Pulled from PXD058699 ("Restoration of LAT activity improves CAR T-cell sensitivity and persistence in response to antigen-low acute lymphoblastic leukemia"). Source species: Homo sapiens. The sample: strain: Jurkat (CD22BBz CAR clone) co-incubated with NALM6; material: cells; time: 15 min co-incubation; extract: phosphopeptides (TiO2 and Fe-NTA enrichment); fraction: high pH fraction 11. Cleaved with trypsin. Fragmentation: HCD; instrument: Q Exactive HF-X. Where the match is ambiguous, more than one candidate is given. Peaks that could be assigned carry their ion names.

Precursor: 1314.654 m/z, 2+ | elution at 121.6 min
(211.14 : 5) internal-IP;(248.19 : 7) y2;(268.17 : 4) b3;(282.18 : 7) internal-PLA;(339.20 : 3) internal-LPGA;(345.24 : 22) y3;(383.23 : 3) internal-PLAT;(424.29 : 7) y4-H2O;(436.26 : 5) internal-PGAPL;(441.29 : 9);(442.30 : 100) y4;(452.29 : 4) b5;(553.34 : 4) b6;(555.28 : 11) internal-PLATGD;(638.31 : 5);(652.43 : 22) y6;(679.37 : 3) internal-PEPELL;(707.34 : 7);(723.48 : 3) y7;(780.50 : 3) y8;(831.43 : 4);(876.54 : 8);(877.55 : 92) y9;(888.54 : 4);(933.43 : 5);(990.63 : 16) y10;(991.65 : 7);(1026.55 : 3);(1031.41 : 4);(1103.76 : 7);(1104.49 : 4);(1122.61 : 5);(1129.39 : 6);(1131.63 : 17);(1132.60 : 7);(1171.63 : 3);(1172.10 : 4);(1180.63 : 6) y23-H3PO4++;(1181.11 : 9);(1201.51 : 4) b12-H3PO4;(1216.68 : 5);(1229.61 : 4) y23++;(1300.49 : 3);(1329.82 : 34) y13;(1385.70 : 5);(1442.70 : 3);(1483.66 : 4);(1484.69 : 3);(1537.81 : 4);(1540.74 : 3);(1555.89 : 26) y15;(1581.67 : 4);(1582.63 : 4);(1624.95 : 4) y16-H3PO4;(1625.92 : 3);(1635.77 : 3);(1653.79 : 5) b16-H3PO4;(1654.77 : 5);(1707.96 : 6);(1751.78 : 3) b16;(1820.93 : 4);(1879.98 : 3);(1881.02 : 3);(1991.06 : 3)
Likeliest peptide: GIPLATGDT(+79.97)S(+79.97)PEPELLPGAPLPPPK(+4.03)
Match probability: 85%
Not ruled out: GIPLAT(+79.97)GDTS(+79.97)PEPELLPGAPLPPPK(+4.03) (prob. 10%)
Localization is not certain.
Mods: phosphorylation on T9, phosphorylation on S10 and a SILAC label on K25
Molecular formula: C113H180[2H]4N26O41P2
Theoretical neutral mass: 2627.2839 Da
Share of listed intensity explained: 69%
Protein: Eukaryotic translation initiation factor 3 subunit G (EIF3G, O75821)
Residues: 33-57
Species: Homo sapiens
Measured neutral mass: 2627.293 Da
Order taken from the database: G1-I2, L4-A5, G7-S10, P11-E12, P13-L15, P20-L21, P24-K25